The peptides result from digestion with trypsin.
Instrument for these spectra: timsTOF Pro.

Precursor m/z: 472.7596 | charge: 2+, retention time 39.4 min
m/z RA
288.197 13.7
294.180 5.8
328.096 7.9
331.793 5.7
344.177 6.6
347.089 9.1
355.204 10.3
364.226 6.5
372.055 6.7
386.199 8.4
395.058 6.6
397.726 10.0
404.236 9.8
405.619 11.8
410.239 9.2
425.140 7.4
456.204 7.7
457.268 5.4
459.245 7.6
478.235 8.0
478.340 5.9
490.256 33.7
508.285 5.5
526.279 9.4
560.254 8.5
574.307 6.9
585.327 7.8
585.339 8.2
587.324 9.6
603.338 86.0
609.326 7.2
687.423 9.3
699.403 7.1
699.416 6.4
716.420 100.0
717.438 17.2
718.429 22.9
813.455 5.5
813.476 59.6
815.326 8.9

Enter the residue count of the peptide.
8 amino acid residues.

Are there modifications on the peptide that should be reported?
No, nothing to report.

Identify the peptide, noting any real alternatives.
MPLISDLR (high)

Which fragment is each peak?
y(6) at 716.420, y(5) at 603.338, y(7) at 813.476, y(4) at 490.256, y(2) at 288.197, int(PLISD) at 526.279, y(3)-NH3 at 386.199, y(5)-H2O at 585.327, y(6)-NH3 at 699.403